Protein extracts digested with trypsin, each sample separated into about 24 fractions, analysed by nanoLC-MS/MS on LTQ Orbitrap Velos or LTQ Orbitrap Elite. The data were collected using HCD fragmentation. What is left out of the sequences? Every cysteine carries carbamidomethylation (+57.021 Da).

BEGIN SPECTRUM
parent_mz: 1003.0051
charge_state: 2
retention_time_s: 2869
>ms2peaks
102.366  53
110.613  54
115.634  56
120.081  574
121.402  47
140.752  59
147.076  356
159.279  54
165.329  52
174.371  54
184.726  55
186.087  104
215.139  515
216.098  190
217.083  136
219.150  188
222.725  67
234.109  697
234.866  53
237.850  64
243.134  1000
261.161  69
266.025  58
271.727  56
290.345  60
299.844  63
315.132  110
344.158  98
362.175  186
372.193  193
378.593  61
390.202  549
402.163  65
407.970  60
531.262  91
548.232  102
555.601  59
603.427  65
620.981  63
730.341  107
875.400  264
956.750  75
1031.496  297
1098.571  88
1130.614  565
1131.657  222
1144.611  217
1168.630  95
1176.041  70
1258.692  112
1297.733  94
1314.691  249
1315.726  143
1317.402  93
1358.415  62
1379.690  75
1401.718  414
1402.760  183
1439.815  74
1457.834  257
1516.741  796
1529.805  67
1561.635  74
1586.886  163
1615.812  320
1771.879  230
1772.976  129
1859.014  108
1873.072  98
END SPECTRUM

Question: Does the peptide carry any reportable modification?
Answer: Negative.

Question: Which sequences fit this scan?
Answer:
- ELFVDSGLLRPMVEGQSQ | 99%

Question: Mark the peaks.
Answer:
immonium F	120.081
y1	147.076
int(GQ)	186.087
a2	215.139
y2-H2O	216.098
y2-NH3	217.083
y2	234.109
b2	243.134
int(LF)	261.161
int(EGQ)	315.132
y3-H2O	344.158
b3-H2O	372.193
b3	390.202
y4-NH3	402.163
y5	548.232
b7-H2O	730.341
y8	875.400
y9	1031.496
b10	1130.614
y12	1314.691
y13	1401.718
y14	1516.741
y15	1615.812

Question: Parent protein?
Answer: Thyroglobulin (TG, P01266), residues 414 to 431.

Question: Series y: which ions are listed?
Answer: y1, y2, y5, y8, y9, y12, y13, y14 and y15.

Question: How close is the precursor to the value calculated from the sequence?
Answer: Calculation gives m/z 1003.0066, hence an error of -1.5 ppm.

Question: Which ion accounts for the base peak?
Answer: You are looking at b2 at m/z 243.134, which corresponds to the first 2 residues (EL), charge 1+.